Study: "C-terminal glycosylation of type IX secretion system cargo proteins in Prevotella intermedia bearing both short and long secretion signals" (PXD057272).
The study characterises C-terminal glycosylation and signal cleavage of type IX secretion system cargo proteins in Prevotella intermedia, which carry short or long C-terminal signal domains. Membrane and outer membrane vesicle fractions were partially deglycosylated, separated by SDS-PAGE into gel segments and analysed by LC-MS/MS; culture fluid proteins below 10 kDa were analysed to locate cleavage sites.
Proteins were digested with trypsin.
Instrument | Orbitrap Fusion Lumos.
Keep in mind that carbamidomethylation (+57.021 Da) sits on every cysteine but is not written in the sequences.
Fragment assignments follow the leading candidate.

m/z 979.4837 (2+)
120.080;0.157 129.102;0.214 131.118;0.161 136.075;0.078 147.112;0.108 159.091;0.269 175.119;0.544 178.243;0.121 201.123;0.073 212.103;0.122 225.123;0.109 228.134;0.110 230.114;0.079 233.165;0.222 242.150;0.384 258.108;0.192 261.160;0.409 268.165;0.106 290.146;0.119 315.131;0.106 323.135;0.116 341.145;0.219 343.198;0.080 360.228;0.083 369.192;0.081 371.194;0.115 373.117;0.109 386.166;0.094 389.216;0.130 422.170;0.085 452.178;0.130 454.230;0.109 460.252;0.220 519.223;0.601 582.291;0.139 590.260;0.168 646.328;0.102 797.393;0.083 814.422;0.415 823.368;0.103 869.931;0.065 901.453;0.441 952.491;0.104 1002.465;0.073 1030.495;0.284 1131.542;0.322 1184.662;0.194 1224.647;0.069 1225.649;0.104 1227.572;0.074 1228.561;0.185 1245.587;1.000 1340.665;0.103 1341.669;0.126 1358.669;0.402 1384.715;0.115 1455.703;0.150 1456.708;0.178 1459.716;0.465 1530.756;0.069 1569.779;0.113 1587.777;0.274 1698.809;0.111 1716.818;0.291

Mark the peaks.
| m/z | ion |
|---|---|
| 1245.587 | y11 |
| 175.119 | y1 |
| 1459.716 | y13 |
| 901.453 | y8 |
| 814.422 | y7 |
| 1358.669 | y12 |
| 242.150 | b2 |
| 1131.542 | y10 |
| 1716.818 | y16 |
| 1030.495 | y9 |
| 1587.777 | y15 |
| 159.091 | Imm-W |
| 460.252 | y4 |
| 258.108 | int. QE |
| 1228.561 | y11-NH3 |
| 582.291 | b6-H2O |
| 389.216 | y3 |
| 1341.669 | y12-H2O iso1 |
| 212.103 | int. GAT-H2O |
| 290.146 | y2 |
| 371.194 | b3 |
| 1698.809 | y16-H2O |
| 228.134 | int. IN |
| 225.123 | b2-NH3 |
| 315.131 | int. QEG |
| 1340.665 | y12-H2O |
| 646.328 | y5 |
| 386.166 | int. QEGA |
| 797.393 | y7-NH3 |
| 343.198 | a3 |
| 230.114 | int. GAT |
| 1227.572 | y11-H2O |
| 1530.756 | y14 |

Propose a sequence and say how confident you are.
1) IQEGATINTESPAWAVDR (very strong)
Likely also present: LFVYSEAM[Oxidation]NQGLAPCDK [z=2] - y1 147.112, b2 261.160, b3 360.228, y3 422.170, y4 519.223, y5 590.260, y9 1002.465